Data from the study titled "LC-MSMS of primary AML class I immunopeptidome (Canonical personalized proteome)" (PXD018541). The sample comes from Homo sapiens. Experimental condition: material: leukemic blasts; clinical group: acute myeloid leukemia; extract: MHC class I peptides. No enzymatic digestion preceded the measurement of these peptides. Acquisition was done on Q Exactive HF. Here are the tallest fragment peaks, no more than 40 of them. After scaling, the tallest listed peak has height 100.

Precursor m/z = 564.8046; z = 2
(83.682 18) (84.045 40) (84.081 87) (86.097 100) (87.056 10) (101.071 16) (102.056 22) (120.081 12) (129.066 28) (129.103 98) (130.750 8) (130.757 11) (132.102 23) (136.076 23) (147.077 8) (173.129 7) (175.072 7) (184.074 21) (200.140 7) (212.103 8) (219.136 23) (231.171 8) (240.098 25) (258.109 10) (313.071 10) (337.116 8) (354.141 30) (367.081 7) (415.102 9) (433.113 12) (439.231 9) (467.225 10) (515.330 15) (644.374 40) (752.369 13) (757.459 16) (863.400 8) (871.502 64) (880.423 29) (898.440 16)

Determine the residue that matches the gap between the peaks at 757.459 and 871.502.
Difference 114.043, in line with asparagine (N) (residue mass 114.043).

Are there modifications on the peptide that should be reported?
Nope.

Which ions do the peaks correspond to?
y1+ 132.102
y2+ 231.171
y4+ 515.330
y5+ 644.374
y6+ 757.459
y7+ 871.502
b2+ 258.109
b7+ 898.440
b2-H2O+ 240.098
b3-H2O+ 354.141
b4-H2O+ 467.225
b6-H2O+ 752.369
b7-H2O+ 880.423
a1+ 102.056
E-H2O immonium 84.045
L/I immonium 86.097
N immonium 87.056
Q immonium 101.071

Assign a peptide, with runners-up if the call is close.
EQNLERQVL [confident, 99%]

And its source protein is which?
Genetic suppressor element 1 (GSE1, Q14687), residues 1139 to 1147.

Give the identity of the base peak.
m/z 86.097 is labelled L/I immonium, which refers to the immonium ion of leucine or isoleucine.

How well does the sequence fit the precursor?
m/z calculated: 564.8040. Resulting error: +1.0 ppm.